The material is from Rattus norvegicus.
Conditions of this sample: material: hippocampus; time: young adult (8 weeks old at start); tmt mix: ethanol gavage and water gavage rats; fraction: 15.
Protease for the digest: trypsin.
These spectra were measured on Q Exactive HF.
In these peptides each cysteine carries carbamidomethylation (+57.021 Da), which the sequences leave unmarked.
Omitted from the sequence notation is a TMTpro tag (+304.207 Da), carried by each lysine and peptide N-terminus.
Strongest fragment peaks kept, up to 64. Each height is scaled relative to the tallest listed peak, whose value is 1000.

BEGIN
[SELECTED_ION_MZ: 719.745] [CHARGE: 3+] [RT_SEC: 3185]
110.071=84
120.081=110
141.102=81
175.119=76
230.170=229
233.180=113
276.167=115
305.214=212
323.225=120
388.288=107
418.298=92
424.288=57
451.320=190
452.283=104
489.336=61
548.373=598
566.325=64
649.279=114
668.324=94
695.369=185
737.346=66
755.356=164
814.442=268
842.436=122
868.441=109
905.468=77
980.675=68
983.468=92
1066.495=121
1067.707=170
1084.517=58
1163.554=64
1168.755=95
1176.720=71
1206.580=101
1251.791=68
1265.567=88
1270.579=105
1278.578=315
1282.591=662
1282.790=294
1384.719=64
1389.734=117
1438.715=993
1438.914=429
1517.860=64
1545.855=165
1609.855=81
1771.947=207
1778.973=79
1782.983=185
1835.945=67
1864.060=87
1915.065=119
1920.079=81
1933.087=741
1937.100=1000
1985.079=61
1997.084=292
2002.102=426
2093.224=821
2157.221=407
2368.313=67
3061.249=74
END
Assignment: FNEFM[+15.9949]TSKPK (prob. 90%)
Mods: oxidation on M5; Elemental formula: C80[13C]21H160N16[15N]6O26S; Theoretical neutral mass: 2156.2121 Da; Explained intensity: 24%; Bond coverage: 9 of 9; Protein match: Formin-binding protein 1 (Fnbp1, Q8R511); Protein positions: 370-379; Measured neutral mass: 2156.213 Da; Order not fixed by the main ion series: none
Explained peaks: y(1)+ at 451.320, y(2)+ at 548.373, y(3)+ at 980.675, y(4)+ at 1067.707, y(5)+ at 1168.755, b(1)+ at 452.283, b(2)+ at 566.325, b(3)+ at 695.369, b(4)+ at 842.436, b(8)+ at 1609.855, y(6)-CH4SO+ at 1251.791, b(8)-CH4SO+ at 1545.855, a(1)+ at 424.288, a(4)+ at 814.442, prec+ at 2157.221, imm F at 120.081, tag ion at 305.214